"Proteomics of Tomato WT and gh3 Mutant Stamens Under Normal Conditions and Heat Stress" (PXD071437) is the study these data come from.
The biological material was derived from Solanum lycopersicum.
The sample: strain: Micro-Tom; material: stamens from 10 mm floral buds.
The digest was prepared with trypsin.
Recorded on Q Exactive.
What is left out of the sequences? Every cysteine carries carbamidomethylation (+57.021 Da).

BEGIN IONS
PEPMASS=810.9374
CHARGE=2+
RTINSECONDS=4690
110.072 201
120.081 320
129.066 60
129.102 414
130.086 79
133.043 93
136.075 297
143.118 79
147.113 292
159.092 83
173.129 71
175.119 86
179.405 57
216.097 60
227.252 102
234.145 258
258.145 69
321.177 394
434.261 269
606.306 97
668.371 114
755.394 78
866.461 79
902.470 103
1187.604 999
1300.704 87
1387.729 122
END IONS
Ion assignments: 1187.604 (b11), 129.102 (y1-H2O), 321.177 (y3), 120.081 (imm(F)), 147.113 (y1), 434.261 (y4), 234.145 (y2), 1387.729 (b13), 668.371 (b6), 902.470 (b8), 606.306 (y6), 130.086 (y1-NH3), 866.461 (y8)
Rank 1: TREPIASFLGDISSK
Confidence in the match: 0.90
Molecular formula: C71H117N19O24
Monoisotopic mass: 1619.8519 Da
Mass error: +5.2 ppm
Intensity explained: 71%
Taxon: Solanum lycopersicum
Residues the ladder does not order: T1-A6, G10-D11